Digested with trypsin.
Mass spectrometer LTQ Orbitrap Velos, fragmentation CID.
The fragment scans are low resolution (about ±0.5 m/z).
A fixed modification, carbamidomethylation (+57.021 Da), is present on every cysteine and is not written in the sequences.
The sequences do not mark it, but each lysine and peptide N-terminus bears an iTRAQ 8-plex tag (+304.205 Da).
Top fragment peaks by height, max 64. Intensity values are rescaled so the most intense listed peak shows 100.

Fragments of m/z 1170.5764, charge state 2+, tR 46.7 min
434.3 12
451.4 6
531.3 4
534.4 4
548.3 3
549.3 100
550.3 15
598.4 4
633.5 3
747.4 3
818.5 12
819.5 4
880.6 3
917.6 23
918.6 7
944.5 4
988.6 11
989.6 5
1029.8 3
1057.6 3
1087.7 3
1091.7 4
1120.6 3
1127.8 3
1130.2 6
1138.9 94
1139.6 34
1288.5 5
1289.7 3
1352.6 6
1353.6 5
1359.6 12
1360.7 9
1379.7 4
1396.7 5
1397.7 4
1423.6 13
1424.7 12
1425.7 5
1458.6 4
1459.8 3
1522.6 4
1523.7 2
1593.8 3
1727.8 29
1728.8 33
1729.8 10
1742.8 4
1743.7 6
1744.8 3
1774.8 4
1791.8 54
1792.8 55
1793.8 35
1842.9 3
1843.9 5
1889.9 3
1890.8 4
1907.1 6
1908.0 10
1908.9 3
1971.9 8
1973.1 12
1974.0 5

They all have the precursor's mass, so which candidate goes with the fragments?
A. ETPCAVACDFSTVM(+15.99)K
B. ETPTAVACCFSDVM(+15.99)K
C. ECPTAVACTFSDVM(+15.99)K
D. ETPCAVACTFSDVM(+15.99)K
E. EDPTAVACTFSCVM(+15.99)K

EDPTAVACTFSCVM(+15.99)K, candidate E. b and y ions that find a matching peak: 6 for A, 6 for B, 6 for C, 6 for D and 19 for E.

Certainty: 0.99
Labelled peaks:
b1: 434.3
y1: 451.4
b2-H2O: 531.3
b2: 549.3
b2 isotope: 550.3
y2: 598.4
b4: 747.4
b5: 818.5
b5 isotope: 819.5
b6: 917.6
b6 isotope: 918.6
y5: 944.5
b7: 988.6
b7 isotope: 989.6
y6: 1091.7
a8: 1120.6
y8: 1352.6
y8 isotope: 1353.6
b10: 1396.7
b10 isotope: 1397.7
y9: 1423.6
y9 isotope: 1424.7
y10: 1522.6
y10 isotope: 1523.7
y11: 1593.8
b13: 1742.8
y13-NH3: 1774.8
y13: 1791.8
y13 isotope: 1792.8
y14: 1907.1